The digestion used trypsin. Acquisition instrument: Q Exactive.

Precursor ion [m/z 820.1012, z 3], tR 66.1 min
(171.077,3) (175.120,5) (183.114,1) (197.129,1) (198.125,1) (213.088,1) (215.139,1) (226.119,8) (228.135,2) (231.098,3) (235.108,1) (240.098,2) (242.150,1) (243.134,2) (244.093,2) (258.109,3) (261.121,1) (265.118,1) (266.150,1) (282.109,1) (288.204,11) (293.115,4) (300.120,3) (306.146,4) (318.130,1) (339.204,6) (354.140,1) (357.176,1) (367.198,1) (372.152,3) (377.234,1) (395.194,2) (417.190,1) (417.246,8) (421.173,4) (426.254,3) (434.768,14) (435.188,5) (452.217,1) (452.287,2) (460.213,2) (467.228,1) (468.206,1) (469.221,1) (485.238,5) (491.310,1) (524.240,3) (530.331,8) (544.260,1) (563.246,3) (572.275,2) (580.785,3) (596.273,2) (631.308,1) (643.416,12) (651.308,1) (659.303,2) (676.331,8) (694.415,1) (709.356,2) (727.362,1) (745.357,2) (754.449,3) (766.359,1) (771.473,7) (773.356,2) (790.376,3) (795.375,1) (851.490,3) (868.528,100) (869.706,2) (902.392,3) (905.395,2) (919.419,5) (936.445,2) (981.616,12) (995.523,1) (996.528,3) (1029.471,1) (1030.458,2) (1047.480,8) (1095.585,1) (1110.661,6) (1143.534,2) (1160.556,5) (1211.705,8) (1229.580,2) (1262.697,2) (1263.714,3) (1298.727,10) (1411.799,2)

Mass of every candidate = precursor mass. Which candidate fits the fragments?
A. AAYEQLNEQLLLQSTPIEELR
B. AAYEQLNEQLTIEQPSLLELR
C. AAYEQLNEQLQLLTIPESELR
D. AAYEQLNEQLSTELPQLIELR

D

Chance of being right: 0.99
Annotated peaks: y1 = 175.120, y2 = 288.204, y3 = 417.246, y4 = 530.331, y5 = 643.416, y6 = 771.473, y7 = 868.528, y7++ = 434.768, y8 = 981.616, y8++ = 491.310, y9 = 1110.661, y10 = 1211.705, y11 = 1298.727, b3 = 306.146, b4 = 435.188, b5 = 563.246, b6 = 676.331, b7 = 790.376, b8 = 919.419, b9 = 1047.480, b10 = 1160.556, y6-NH3 = 754.449, y6-H2O++ = 377.234, y7-NH3++ = 426.254, b6-NH3 = 659.303, b7-NH3 = 773.356, b8-NH3 = 902.392, b9-H2O = 1029.471, b9-NH3 = 1030.458, b10-NH3 = 1143.534, b11-H2O = 1229.580, internal PQ-CO = 198.125, internal TE-H2O = 213.088, internal EL-CO = 215.139, internal PQ = 226.119, internal LN = 228.135, internal TE = 231.098, internal AY = 235.108, internal EQ-H2O = 240.098, internal QL = 242.150, internal EL = 243.134, internal NE = 244.093, internal EQ = 258.109, internal YE-CO = 265.118, internal YE = 293.115, internal STE-H2O = 300.120, internal STE = 318.130, internal LPQ = 339.204, internal NEQ-H2O = 354.140, internal LNE = 357.176, internal NEQ = 372.152, internal YEQ = 421.173, internal LPQL = 452.287, internal EQLN = 485.238, internal PQLIEL = 694.415